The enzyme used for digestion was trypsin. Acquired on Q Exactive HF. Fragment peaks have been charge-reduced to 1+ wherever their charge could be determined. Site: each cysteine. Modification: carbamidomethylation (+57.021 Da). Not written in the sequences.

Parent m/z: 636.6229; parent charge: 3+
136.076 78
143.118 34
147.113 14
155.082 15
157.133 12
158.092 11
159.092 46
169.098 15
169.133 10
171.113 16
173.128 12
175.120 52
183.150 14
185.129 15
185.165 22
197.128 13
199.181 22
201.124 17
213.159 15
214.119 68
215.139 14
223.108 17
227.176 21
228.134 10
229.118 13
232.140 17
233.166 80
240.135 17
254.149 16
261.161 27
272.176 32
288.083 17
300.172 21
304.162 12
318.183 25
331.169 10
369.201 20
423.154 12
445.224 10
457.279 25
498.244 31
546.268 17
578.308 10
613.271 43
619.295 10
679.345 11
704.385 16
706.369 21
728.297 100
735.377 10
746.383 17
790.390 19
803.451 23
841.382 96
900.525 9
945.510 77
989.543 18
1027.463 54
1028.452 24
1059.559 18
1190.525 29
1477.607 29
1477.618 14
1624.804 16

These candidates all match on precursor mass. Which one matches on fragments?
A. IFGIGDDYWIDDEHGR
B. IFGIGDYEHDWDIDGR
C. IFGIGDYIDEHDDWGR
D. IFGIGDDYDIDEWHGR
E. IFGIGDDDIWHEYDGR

Answer: A

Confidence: 0.99
Peak annotations:
m/z 175.120: y1
m/z 232.140: y2
m/z 369.201: y3
m/z 498.244: y4
m/z 613.271: y5
m/z 728.297: y6
m/z 841.382: y7
m/z 1027.463: y8
m/z 1190.525: y9
m/z 1477.607: y12
m/z 261.161: b2
m/z 318.183: b3
m/z 158.092: y1-NH3
m/z 300.172: b3-H2O
m/z 233.166: a2
m/z 143.118: internal GI-CO
m/z 171.113: internal GI
m/z 201.124: internal ID-CO
m/z 228.134: internal GIG
m/z 229.118: internal ID
m/z 288.083: internal GDD
m/z 136.076: imm Y
m/z 159.092: imm W